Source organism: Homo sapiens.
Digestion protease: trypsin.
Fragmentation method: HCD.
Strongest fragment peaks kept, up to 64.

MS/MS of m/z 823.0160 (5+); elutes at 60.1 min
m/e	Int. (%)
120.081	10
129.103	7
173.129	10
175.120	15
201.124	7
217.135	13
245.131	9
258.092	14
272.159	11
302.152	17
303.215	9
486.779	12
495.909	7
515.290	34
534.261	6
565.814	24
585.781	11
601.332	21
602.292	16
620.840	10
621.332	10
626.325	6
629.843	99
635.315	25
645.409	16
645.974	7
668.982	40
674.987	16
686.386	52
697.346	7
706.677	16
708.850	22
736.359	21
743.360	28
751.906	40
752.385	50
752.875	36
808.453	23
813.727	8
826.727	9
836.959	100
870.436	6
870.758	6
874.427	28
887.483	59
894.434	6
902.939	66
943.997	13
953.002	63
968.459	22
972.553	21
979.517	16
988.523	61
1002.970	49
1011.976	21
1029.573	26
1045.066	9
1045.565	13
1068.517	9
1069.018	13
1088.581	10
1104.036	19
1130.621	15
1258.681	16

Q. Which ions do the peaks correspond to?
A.
120.081  imm(F)
173.129  internal IS-CO
175.120  y1
201.124  internal IS
217.135  internal PF-CO
245.131  internal PF
272.159  internal SLA
302.152  internal PFG
303.215  y2
486.779  y8^2
515.290  y9^2
534.261  b14^3
565.814  y10^2
585.781  b10^2
601.332  y11^2
602.292  b16^3
620.840  y12-H2O^2
621.332  y12-NH3^2
629.843  y12^2
635.315  b11^2
645.409  y5
645.974  b17^3
674.987  b18^3
686.386  y13^2
708.850  b12^2
736.359  b20^3
743.360  b13-H2O^2
751.906  y14^2
808.453  y15^2
813.727  b22^3
836.959  y16^2
874.427  b15^2
887.483  y17^2
902.939  b16^2
943.997  y18-H2O^2
953.002  y18^2
968.459  b17^2
972.553  y8
979.517  y19-H2O^2
988.523  y19^2
1002.970  b18-H2O^2
1011.976  b18^2
1029.573  y9
1045.066  y20^2
1045.565  y20^2 iso1
1068.517  b19^2
1069.018  b19^2 iso1
1088.581  y21^2
1104.036  b20^2
1130.621  y10
1258.681  y12

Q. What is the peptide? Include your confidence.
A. KISMRHDGNMVFSPFGMSLAMTGLMLGATGPTETQIKR (confidence 99%)

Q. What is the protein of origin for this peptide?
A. Protein Z-dependent protease inhibitor (SERPINA10, Q9UK55), residues 89 to 126.